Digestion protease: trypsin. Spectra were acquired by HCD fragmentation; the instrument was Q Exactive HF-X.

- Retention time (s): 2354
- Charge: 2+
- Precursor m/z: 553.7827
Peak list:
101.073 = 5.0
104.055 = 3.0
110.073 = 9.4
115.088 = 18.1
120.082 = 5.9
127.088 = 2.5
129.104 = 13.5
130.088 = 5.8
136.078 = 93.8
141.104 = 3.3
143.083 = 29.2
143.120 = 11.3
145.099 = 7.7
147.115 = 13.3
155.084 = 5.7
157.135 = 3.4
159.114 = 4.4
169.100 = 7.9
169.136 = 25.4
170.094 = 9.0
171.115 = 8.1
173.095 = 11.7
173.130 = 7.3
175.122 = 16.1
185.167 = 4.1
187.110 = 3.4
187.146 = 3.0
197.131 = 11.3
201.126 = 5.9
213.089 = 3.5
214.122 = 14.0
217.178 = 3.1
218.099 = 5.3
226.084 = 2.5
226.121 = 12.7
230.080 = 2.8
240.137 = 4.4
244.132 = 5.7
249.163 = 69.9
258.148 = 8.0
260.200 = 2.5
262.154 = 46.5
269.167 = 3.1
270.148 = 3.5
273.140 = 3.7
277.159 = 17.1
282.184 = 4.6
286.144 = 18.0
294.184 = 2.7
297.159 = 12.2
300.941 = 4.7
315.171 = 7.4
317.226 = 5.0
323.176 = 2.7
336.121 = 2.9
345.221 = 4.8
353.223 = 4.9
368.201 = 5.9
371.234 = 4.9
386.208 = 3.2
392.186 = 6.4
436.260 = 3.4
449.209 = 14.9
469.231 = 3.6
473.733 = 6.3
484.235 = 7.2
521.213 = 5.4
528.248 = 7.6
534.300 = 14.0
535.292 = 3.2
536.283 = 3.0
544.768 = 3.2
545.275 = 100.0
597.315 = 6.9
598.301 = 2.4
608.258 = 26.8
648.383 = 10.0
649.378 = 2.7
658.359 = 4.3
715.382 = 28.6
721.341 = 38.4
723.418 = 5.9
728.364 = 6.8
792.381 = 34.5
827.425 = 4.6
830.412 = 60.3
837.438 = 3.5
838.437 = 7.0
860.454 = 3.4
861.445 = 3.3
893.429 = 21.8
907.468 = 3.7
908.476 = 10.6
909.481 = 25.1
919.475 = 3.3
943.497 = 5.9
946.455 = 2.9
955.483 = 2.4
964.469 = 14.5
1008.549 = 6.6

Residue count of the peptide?
The peptide is 10 residues long.

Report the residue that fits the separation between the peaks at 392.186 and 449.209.
A gap of 57.023 fits glycine (G), residue mass 57.021.

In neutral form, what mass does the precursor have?
It comes to 1105.551 Da, via (m/z − 1.00728) × 2.

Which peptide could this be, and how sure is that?
YLN(+0.98)GIPADSR, probability 99%

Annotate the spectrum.
m/z 136.078: imm. Y
m/z 141.104: int. PA-CO
m/z 143.120: int. GI-CO
m/z 169.100: int. PA
m/z 171.115: int. GI
m/z 175.122: y1
m/z 249.163: a2
m/z 262.154: y2
m/z 273.140: y5(2+)
m/z 277.159: b2
m/z 282.184: int. IPA
m/z 286.144: int. LN(+0.98)G
m/z 392.186: b3
m/z 449.209: b4
m/z 528.248: y5-NH3
m/z 545.275: y5
m/z 658.359: y6
m/z 715.382: y7
m/z 830.412: y8
m/z 943.497: y9